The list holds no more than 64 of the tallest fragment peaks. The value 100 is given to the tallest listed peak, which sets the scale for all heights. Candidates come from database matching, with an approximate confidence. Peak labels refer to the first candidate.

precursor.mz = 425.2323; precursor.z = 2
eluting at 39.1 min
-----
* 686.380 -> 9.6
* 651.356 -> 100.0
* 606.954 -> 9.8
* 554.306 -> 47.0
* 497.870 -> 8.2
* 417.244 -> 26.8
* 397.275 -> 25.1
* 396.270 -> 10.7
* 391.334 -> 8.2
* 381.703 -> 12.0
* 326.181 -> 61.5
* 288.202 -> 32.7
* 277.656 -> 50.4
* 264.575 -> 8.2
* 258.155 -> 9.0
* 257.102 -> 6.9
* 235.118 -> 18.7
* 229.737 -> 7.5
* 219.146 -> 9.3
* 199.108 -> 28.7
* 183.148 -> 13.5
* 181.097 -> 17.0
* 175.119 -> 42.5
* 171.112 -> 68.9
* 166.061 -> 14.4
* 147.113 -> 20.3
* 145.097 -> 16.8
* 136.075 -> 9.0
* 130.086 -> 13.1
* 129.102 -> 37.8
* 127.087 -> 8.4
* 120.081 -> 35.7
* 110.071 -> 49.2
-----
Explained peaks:
  175.119 y1 +R
  288.202 y2 +I
  417.244 y3 +E
  554.306 y4 +H
  277.656 y4++
  651.356 y5 +P
  326.181 y5++
  199.108 b2 +PT
  181.097 b2-H2O
  171.112 a2
  235.118 int PH
  110.071 imm H
Best candidate: PTPHEIR (prob. 0.99)
Chemical formula: C37H60N12O11; Explained intensity: 65%; Bonds covered: 5 of 6; Protein: ATP-dependent Clp protease ATP-binding subunit ClpX (clpX, Q1LM63); Precursor neutral mass: 848.450 Da; Peptide ends: one end was not made by the enzyme; Residues whose order the peaks leave open: P1-T2

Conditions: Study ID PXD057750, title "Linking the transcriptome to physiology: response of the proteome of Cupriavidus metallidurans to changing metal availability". Taxon: Cupriavidus metallidurans CH34. The sample: medium: Tris-buffered mineral salt medium with sodium gluconate. enzyme=trypsin. Acquired on Orbitrap Exploris 480 with HCD.